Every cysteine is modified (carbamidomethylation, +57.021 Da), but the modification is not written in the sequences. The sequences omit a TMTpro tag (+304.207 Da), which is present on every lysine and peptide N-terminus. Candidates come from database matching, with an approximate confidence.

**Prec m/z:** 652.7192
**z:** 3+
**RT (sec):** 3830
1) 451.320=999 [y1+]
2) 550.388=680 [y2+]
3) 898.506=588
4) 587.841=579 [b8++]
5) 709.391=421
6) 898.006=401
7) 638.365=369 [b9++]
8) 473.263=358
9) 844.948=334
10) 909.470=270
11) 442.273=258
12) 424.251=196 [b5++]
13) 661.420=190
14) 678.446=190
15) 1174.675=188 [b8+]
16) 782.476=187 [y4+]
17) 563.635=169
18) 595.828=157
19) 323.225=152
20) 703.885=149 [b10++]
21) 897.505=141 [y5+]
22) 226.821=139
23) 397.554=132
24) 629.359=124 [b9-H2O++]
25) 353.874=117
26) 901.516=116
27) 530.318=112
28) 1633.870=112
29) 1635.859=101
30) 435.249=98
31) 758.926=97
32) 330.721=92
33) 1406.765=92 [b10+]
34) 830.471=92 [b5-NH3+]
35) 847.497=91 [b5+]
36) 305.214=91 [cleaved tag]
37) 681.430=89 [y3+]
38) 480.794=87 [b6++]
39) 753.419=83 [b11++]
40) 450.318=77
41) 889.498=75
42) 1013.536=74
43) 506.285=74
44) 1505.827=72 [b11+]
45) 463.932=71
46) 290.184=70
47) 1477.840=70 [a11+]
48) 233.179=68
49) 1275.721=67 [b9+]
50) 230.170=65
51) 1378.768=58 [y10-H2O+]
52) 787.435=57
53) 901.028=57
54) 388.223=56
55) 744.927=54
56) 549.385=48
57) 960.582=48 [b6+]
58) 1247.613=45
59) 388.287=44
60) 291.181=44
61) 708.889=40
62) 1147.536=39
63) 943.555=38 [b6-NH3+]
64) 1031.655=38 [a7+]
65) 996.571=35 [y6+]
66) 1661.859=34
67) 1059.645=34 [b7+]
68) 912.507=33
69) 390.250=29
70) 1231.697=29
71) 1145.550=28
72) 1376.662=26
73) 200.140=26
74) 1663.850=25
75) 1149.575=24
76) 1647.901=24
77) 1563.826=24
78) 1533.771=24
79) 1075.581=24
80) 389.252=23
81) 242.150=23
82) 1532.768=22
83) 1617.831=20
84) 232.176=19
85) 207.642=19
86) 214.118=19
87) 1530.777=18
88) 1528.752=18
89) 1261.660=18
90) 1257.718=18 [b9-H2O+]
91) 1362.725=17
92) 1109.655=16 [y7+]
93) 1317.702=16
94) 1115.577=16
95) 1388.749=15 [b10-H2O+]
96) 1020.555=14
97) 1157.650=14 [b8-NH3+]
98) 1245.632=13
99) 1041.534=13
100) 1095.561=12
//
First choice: VRGTEIVDTMVK
Confidence: near certain
Could also be: -
Elemental formula: C73[13C]14H152N18[15N]4O25S | Monoisotopic mass: 1955.1371 Da | Backbone bonds with an ion: 7 of 11 | Observed mass: 1955.136 Da

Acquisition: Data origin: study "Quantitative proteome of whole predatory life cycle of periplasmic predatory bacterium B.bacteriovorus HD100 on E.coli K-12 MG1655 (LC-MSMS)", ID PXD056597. The origin of the sample is Bdellovibrio bacteriovorus HD100. The protease used was trypsin. Source instrument: Orbitrap Fusion Lumos.